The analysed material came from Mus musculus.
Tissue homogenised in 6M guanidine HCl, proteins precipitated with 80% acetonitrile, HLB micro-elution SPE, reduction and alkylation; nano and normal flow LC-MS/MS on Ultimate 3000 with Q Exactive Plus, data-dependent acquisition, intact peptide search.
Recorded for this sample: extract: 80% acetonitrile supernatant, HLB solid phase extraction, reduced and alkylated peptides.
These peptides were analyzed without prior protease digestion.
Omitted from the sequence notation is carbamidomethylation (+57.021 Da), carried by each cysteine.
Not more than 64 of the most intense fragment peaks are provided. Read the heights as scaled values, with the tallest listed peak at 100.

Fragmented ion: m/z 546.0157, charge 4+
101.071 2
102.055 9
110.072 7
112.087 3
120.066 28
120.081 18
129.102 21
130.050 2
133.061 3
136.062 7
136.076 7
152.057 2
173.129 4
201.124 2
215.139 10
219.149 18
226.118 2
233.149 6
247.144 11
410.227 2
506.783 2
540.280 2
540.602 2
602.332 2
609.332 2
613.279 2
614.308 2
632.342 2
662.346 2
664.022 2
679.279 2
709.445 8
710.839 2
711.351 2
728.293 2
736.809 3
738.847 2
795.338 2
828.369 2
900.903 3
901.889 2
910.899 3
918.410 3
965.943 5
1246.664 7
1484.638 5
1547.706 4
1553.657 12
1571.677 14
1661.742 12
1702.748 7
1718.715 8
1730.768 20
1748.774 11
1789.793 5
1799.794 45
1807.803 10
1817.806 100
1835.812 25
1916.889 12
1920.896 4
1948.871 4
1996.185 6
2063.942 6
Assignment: VFVDNHDNQRGHGAGGSSILT (90%)
Modifications: none | Chemical formula: C91H141N31O32 | Calculated monoisotopic mass: 2180.0359 Da | Precursor error: -1.0 ppm | Cleavages seen: 9 of 20 | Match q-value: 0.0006
Peak annotations:
101.071	imm(Q)
102.055	y1-H2O
110.072	imm(H)
112.087	imm(R-NH3)
120.066	y1
120.081	imm(F)
173.129	internal-SI-CO
201.124	internal-SI
215.139	y2-H2O
219.149	a2
233.149	y2
247.144	b2
613.279	b10++
738.847	b13++
918.410	b18++
965.943	b19-H2O++
1547.706	b14
1661.742	b16
1730.768	b17-H2O
1748.774	b17
1817.806	b18-H2O
1835.812	b18
1916.889	y19-H2O
1920.896	a19
1948.871	b19
2063.942	y20-H2O